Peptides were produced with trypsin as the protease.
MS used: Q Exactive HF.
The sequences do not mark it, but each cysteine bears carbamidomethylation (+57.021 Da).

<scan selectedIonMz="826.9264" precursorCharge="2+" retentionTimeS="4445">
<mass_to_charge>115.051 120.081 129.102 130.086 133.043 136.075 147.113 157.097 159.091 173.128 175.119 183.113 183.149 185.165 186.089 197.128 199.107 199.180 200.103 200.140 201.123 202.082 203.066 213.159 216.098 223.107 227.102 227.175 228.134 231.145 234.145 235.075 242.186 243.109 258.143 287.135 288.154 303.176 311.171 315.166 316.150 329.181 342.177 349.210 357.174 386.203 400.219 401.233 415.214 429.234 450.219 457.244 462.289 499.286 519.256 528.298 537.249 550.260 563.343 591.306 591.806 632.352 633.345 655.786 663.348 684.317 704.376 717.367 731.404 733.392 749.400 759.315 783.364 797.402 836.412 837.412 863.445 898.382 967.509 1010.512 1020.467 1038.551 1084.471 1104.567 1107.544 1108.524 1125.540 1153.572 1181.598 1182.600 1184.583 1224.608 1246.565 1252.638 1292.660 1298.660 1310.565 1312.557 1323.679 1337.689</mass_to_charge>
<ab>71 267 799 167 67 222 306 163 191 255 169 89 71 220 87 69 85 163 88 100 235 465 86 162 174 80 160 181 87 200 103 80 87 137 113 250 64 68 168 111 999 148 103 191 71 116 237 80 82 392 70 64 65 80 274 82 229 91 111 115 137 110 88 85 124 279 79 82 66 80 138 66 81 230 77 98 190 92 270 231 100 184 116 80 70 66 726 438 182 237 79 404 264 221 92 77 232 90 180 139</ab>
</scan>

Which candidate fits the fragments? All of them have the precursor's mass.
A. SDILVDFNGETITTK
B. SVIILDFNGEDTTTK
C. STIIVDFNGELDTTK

It is A, SDILVDFNGETITTK.

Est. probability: 99%
Peak labels:
immonium F 120.08
y1-H2O 129.10
y1-NH3 130.09
y1 147.11
b2 203.07
a3 288.15
b3 316.15
y3 349.21
b4 429.23
y4 462.29
b5 528.30
y5 563.34
y7 749.40
y8 863.45
y9 1010.51
y10-NH3 1108.52
y10 1125.54
y11 1224.61
y12 1337.69